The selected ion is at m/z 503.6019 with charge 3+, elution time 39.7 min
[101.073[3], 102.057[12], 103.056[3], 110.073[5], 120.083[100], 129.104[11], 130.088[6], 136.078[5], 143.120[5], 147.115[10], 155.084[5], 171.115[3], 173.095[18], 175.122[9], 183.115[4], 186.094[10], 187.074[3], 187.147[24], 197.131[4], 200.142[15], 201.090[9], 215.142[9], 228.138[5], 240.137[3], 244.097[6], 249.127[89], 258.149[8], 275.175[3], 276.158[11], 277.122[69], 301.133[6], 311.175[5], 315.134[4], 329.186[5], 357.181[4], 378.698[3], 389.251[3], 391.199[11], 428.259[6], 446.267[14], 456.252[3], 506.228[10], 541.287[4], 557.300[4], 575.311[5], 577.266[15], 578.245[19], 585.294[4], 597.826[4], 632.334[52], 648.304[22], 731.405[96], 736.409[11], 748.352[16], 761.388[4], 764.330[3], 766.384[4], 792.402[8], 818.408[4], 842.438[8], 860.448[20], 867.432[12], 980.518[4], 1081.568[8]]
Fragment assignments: 102.057 [Imm-E] | 120.083 [Imm-F] | 129.104 [y1-H2O] | 130.088 [y1-NH3] | 147.115 [y1] | 173.095 [a2] | 201.090 [b2] | 311.175 [internal NIT-H2O] | 315.134 [b3] | 329.186 [internal NIT] | 357.181 [internal ENI] | 541.287 [y9²⁺] | 597.826 [y10²⁺] | 766.384 [y6] | 867.432 [y7] | 980.518 [y8] | 1081.568 [y9]
Sequence: AENITITDDFNKK (90%)
PTMs: none | Molecular formula: C65H105N17O24 | Mass error: +21.2 ppm | Matched intensity: 25% | Bond coverage: 7 of 12 | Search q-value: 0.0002 | Neutral mass: 1507.784 Da | Stretches of unproven order: A1-E2, D8-K12
Probably co-isolated: FEVGEGIEK/2 at m/z 504.26, with 276.158 [y2] | 277.122 [b2] | 446.267 [y4] | 575.311 [y5] | 632.334 [y6] | 731.405 [y7] | 860.448 [y8]

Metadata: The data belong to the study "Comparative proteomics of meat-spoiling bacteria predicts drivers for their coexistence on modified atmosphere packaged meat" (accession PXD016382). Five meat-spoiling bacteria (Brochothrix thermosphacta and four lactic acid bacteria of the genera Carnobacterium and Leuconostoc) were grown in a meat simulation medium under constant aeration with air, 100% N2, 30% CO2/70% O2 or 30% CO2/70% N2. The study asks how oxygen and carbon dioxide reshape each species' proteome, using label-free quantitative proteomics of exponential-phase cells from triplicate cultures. Recorded for this sample: material: bacterial cells; medium: meat simulation medium; time: exponential growth phase. The protease here was trypsin. MS instrument: Q Exactive HF-X | fragmentation: HCD.